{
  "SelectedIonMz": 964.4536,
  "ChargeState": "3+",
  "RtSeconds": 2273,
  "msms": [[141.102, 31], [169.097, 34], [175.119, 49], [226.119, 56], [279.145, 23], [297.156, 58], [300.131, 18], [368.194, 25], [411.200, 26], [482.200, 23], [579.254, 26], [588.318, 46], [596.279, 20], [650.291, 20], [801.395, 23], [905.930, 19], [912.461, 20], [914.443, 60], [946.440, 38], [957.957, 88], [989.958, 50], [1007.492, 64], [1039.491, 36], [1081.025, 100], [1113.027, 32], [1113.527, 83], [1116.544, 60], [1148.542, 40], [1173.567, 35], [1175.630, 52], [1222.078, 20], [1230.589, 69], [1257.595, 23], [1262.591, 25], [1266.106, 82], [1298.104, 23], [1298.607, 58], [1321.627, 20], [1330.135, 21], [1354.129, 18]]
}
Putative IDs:
  APQANNAFVSPEM[+15.9949]NNDFVQNLRNER (90%)
Modified residues: oxidation on M13 | Elemental formula: C121H187N39O42S | Error: -0.9 ppm | Explained intensity: 87% | Backbone bonds with an ion: 10 of 24 | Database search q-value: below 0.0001 | Precursor neutral mass: 2890.339 Da
Annotation: 141.10 = a2; 169.10 = b2; 175.12 = y1; 226.12 = int. PQ; 279.15 = b3-H2O; 297.16 = b3; 300.13 = int. ANN; 368.19 = b4; 411.20 = int. PQAN; 579.25 = b6-NH3; 588.32 = y9²⁺; 596.28 = b6; 650.29 = b7-NH3; 912.46 = y7-NH3; 914.44 = y15-CH4SO²⁺; 946.44 = y15²⁺; 957.96 = y16-CH4SO²⁺; 989.96 = y16²⁺; 1007.49 = y17-CH4SO²⁺; 1039.49 = y17²⁺; 1081.03 = y18-CH4SO²⁺; 1113.03 = y18²⁺; 1113.53 = y18²⁺ isotope; 1116.54 = y19-CH4SO²⁺; 1148.54 = y19²⁺; 1175.63 = y9; 1230.59 = y21-CH4SO²⁺; 1262.59 = y21²⁺; 1266.11 = y22-CH4SO²⁺; 1298.10 = y22²⁺; 1298.61 = y22²⁺ isotope

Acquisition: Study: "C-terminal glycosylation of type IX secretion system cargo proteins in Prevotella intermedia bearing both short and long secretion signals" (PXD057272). Source species: Prevotella intermedia ATCC 25611 = DSM 20706. Experimental condition: strain: ATCC 25611; medium: brain-heart infusion and tryptic soy broth with hemin, vitamin K and cysteine; time: 24 h growth. Proteolysis: trypsin. The measurements were made on Orbitrap Fusion Lumos.